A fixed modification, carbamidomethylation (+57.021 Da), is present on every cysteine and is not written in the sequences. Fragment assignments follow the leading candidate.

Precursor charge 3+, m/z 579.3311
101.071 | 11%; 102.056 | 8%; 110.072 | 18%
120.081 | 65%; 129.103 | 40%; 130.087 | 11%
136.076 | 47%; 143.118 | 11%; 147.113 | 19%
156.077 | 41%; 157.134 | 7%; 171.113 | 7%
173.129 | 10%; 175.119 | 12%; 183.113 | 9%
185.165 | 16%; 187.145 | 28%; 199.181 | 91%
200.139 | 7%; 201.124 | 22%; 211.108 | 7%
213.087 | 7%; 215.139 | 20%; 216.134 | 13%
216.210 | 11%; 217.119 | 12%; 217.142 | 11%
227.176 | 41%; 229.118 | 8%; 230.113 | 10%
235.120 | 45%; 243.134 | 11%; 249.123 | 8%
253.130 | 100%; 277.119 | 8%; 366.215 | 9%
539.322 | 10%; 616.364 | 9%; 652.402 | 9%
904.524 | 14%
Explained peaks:
ion	m/z
y2	253.130
a2	199.181
imm(F)	120.081
y2-18	235.120
y1	156.077
b2	227.176
internal TL-28	187.145
internal TL	215.139
imm(H)	110.072
y8	904.524
internal SK	216.134
internal LE	243.134
internal PNTLL	539.322
y3	366.215
internal PNTLLL	652.402
internal EF-28	249.123
imm(E)	102.056
internal EF	277.119
Likeliest peptide: ILEFNSKPNTLLLPH (85%)
Modifications: none | Precursor mass error: +2.7 ppm | Share of listed intensity explained: 64% | Bond coverage: 5 of 14 | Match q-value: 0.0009 | Stretches of unproven order: E3-K7, P8-L12

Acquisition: Proteolysis was carried out with trypsin. Fragmentation used: HCD.